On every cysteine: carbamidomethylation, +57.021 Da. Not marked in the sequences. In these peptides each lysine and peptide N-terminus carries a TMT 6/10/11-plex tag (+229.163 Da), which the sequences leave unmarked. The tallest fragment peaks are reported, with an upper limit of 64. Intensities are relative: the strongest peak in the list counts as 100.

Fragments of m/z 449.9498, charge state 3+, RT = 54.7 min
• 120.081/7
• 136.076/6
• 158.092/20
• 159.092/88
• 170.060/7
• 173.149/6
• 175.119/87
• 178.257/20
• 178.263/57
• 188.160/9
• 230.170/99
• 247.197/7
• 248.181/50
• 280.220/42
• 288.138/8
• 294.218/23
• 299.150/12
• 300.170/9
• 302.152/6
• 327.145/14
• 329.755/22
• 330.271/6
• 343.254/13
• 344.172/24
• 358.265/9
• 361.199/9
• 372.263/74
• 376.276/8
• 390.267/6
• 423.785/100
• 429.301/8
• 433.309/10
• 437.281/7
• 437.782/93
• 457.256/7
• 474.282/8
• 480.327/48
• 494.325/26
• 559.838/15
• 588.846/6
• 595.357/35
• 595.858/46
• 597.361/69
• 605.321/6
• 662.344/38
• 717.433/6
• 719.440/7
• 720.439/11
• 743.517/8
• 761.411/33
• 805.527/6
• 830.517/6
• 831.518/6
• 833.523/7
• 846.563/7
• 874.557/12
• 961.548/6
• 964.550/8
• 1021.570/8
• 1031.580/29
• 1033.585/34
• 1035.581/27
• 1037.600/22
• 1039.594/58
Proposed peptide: KVGMLWR
Estimated confidence: almost certain
Not ruled out: none close
Mods: only the fixed ones
Chemical formula: C57[13C]8H108N14[15N]2O12S
Calculated mass: 1346.8262 Da
Precursor mass error: +1.0 ppm
Intensity explained: 43%
Cleavages seen: 6 of 6
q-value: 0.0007
Measured neutral mass: 1346.828 Da
Identified fragments: 158.09 y1-17, 159.09 imm W, 175.12 y1, 230.17 cleaved tag, 288.14 internal-VGM, 294.22 b1(2+), 302.15 internal-GML, 344.17 y2-17, 361.20 y2, 372.26 b3(2+), 437.78 b4(2+), 457.26 y3-17, 474.28 y3, 494.33 b5(2+), 605.32 y4, 662.34 y5, 743.52 b3, 761.41 y6, 846.56 a4, 874.56 b4

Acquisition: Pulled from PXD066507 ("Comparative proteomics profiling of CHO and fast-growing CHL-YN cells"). Taxonomy: Cricetulus griseus. Recorded for this sample: tmt channels: CHO-K1-IgG cells, CHL-YN-IgG cells, lung tissue (triplicates); fraction: 23. The protease used was trypsin. Instrument: Orbitrap Fusion Lumos, HCD.